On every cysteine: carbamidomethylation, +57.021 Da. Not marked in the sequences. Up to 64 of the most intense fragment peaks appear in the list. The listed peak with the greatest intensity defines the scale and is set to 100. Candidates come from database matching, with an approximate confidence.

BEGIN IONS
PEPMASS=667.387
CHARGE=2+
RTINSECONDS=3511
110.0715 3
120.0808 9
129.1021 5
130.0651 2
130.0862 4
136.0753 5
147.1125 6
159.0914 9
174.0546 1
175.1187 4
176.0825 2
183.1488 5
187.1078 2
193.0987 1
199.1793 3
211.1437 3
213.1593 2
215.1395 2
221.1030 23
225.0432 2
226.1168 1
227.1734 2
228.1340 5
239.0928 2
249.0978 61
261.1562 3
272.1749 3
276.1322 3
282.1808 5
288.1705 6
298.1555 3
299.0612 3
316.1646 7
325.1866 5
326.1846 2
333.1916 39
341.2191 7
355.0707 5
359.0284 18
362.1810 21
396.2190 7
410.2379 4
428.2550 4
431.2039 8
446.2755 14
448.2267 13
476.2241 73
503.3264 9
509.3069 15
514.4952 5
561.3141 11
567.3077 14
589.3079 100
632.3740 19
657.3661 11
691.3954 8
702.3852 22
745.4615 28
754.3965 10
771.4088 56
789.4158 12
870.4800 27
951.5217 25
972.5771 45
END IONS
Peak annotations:
110.0715  imm. H
129.1021  y1-18
130.0862  y1-17
147.1125  y1
159.0914  imm. W
187.1078  internal-SV
199.1793  internal-LL-28
213.1593  internal-VI
221.1030  a2
227.1734  internal-LL
228.1340  internal-LN
249.0978  b2
316.1646  y2-17
333.1916  y2
341.2191  internal-LNL
362.1810  b3
446.2755  y3
448.2267  a4
476.2241  b4
561.3141  a5
589.3079  b5
632.3740  y5
702.3852  b6
745.4615  y6
771.4088  b7-18
789.4158  b7
870.4800  b8-18
972.5771  y8
Sequence: (-17.03)-QHLNLLSVIWK
Conf.: 0.99
Modifications: cyclisation to pyroglutamate on the N-terminus
Formula: C64H100N16O15
Theoretical neutral mass: 1332.7554 Da
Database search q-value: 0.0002
Source protein: Alpha-1,4 glucan phosphorylase (PPAR00522_LOCUS10682, A0A7S0V133)

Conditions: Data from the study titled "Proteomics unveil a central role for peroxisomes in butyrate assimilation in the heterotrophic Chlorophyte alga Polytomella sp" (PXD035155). The sample was sourced from Polytomella sp. SAG 198.80. Recorded for this sample: strain: SAG 198.80; material: cells; medium: HAP medium with acetate (1 gC/L); time: exponential growth phase. Protein cleavage by trypsin. Mass spectrometer: Q Exactive HF.